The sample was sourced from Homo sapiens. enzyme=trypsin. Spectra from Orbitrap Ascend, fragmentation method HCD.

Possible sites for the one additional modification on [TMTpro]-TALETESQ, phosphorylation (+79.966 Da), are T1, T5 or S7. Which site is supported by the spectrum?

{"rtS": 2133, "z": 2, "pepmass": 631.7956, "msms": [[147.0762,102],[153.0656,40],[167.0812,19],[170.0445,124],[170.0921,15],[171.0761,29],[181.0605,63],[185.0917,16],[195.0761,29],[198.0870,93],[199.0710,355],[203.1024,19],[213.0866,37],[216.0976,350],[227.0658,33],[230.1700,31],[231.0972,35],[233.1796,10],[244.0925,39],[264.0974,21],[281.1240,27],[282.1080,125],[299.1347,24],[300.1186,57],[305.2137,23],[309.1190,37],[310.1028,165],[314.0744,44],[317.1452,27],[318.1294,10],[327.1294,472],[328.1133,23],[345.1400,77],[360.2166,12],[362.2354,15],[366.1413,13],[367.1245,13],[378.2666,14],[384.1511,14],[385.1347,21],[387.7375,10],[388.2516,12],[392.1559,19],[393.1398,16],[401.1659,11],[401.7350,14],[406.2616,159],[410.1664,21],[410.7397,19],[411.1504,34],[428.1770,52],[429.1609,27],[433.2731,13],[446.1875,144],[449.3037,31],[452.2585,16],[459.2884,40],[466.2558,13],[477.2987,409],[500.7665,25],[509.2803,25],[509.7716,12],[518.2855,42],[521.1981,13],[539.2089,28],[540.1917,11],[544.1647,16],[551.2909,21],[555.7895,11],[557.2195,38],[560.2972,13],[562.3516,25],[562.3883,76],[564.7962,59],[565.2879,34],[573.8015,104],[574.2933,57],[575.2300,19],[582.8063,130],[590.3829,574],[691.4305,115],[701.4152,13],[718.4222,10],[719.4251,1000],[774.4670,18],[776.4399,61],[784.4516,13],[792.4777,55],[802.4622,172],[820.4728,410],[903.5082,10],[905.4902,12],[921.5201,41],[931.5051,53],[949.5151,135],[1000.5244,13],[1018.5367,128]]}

The modification lies on S7, hence [TMTpro]-TALETES[Phospho]Q. Ion evidence (y2 at 314.0744, b5 at 820.4728 and b6 at 949.5151) fits S7, not T5. b3 at 590.3829, b4 at 719.4251 and b5 at 820.4728 can be explained by S7 but not by T1.

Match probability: 99%
What each peak is:
147.0762: y1
203.1024: int ET-CO
213.0866: int ET-H2O
216.0976: y2-H3PO4
231.0972: int ET
305.2137: intact tag
314.0744: y2
345.1400: y3-H3PO4
378.2666: a1
406.2616: b1
446.1875: y4-H3PO4
449.3037: a2
459.2884: b2-H2O
477.2987: b2
544.1647: y4
562.3883: a3
575.2300: y5-H3PO4
582.8063: parent-H3PO4^2
590.3829: b3
691.4305: a4
701.4152: b4-H2O
719.4251: b4
792.4777: a5
802.4622: b5-H2O
820.4728: b5
921.5201: a6
931.5051: b6-H2O
949.5151: b6
1018.5367: b7-H3PO4